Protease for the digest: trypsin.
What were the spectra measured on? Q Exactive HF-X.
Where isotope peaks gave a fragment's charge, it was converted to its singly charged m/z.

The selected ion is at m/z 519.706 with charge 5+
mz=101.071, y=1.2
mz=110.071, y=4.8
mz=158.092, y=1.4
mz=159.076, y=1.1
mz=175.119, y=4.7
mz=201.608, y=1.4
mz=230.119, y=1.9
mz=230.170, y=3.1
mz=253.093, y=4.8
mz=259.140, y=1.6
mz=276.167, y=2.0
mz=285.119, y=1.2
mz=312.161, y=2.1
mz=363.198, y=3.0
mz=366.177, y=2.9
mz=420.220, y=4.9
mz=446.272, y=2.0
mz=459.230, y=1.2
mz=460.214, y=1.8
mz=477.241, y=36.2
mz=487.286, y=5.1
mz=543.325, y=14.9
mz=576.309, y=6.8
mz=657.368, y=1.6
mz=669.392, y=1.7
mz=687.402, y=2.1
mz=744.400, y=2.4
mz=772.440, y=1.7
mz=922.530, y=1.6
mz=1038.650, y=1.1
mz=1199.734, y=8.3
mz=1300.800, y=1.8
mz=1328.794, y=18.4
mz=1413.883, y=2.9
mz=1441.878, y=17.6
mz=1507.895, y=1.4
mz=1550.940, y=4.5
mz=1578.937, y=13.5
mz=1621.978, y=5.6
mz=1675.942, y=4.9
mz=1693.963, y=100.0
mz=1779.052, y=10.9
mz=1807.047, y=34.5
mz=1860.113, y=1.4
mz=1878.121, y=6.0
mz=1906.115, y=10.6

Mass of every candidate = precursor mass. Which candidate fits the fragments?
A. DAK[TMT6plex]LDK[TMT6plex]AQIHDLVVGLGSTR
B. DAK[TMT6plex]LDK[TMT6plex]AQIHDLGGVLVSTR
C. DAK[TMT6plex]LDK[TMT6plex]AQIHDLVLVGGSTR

C, peptide DAK[TMT6plex]LDK[TMT6plex]AQIHDLVLVGGSTR. Looking at matched b and y ions, we get 11 for A, 9 for B and 13 for C.

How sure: secure, 99%
Labelled peaks: 101.071 (imm. Q), 110.071 (imm. H), 158.092 (y1-NH3), 159.076 (a2), 175.119 (y1), 201.608 (y4-H2O^2+), 230.119 (y5-H2O^2+), 230.170 (intact tag), 253.093 (internal-HD), 259.140 (y2-NH3), 276.167 (y2), 363.198 (y3), 366.177 (internal-IHD), 420.220 (y4), 459.230 (y5-H2O), 460.214 (y5-NH3), 477.241 (y5), 576.309 (y6), 772.440 (b5), 1300.800 (a8), 1328.794 (b8), 1413.883 (a9), 1441.878 (b9), 1550.940 (a10), 1578.937 (b10), 1675.942 (b11-H2O), 1693.963 (b11), 1779.052 (a12), 1807.047 (b12), 1878.121 (a13), 1906.115 (b13)